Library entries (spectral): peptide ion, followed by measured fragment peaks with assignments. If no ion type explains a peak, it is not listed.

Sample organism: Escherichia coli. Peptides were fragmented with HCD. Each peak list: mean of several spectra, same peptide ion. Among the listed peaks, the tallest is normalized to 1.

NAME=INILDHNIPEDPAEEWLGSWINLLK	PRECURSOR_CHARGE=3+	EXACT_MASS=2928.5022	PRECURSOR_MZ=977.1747
       peak mass/charge   rel. int.  Annotation
-----------------------------------------------
          1     259.095       0.062 EE internal
          2     260.199       0.103        y(2)
          3     298.144       0.148 PAE internal
          4     373.284       0.062        y(3)
          5     427.185       0.185 PAEE internal
          6     487.329       0.196        y(4)
          7     510.222       0.068 PEDPA internal
          8     600.412       0.113        y(5)
          9     613.265       0.056 PAEEW internal
         10     639.265       0.132 PEDPAE internal
         11     820.438       0.340        b(7)
         12     873.528       0.154        y(7)
         13     905.528       0.102        a(8)
         14     916.502       0.063    b(8)-NH3
         15     930.548       1.000        y(8)
         16     933.523       0.881        b(8)
         17     943.958       0.057     b(16)²⁺
         18    1043.633       0.404        y(9)
         19    1159.620       0.093       b(10)
         20    1229.716       0.212       y(10)
         21    1274.649       0.415       b(11)
         22    1358.757       0.117       y(11)
         23    1442.740       0.060       b(13)
         24    1487.803       0.062       y(12)
         25    1571.785       0.056       b(14)
         26    1700.827       0.178       b(15)
$$$$
Confidence in the match: 99%

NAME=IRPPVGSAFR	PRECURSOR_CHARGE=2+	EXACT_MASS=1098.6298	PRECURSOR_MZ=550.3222
       peak mass/charge   rel. int.  Annotation
-----------------------------------------------
          1     112.087       0.083 immonium R-NH3
          2     120.081       0.527  immonium F
          3     158.093       0.119    y(1)-NH3
          4     169.134       0.091 PV-CO internal
          5     175.119       0.467        y(1)
          6     197.129       0.078 PV internal
          7     253.166       1.000    b(2)-NH3
          8     270.193       0.268        b(2)
          9     367.203       0.091      y(7)²⁺
         10     415.730       0.224      y(8)²⁺
         11     485.272       0.089  y(9)-NH3²⁺
         12     537.279       0.083        y(5)
         13     733.398       0.231        y(7)
         14     750.463       0.102        a(8)
         15     778.458       0.077        b(8)
         16     813.428       0.138    y(8)-NH3
         17     830.452       0.858        y(8)
$$$$
Confidence in the match: 99%

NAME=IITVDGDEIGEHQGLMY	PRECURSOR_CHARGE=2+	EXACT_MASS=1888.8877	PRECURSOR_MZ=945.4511
       peak mass/charge   rel. int.  Annotation
-----------------------------------------------
          1     136.076       0.047  immonium Y
          2     173.128       0.669 TV-CO internal
          3     182.081       0.061        y(1)
          4     199.180       1.000        a(2)
          5     201.123       0.274 TV internal
          6     215.139       0.103 IT internal
          7     227.175       0.622        b(2)
          8     310.212       0.396    b(3)-H2O
          9     313.121       0.123        y(2)
         10     316.150       0.155 TVD internal
         11     328.223       0.336        b(3)
         12     409.280       0.100    b(4)-H2O
         13     748.344       0.173        y(6)
         14     934.408       0.240        y(8)
         15    1047.492       0.098        y(9)
         16    1176.533       0.070       y(10)
         17    1348.583       0.176       y(12)
         18    1463.610       0.298       y(13)
         19    1562.680       0.104       y(14)
         20    1663.726       0.215       y(15)
$$$$
Confidence in the match: 99%

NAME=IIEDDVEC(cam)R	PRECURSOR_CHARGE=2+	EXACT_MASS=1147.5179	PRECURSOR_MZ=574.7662
       peak mass/charge   rel. int.  Annotation
-----------------------------------------------
          1     158.093       0.113    y(1)-NH3
          2     175.119       0.375        y(1)
          3     199.181       0.883        a(2)
          4     215.139       0.232 IE-CO internal
          5     227.176       0.197        b(2)
          6     243.134       0.091 IE internal
          7     318.124       0.068    y(2)-NH3
          8     335.149       0.259        y(2)
          9     464.193       0.113        y(3)
         10     563.261       0.293        y(4)
         11     678.289       0.312        y(5)
         12     793.315       0.318        y(6)
         13     904.346       0.155    y(7)-H2O
         14     922.358       1.000        y(7)
         15    1035.445       0.171        y(8)
$$$$
Confidence in the match: 99%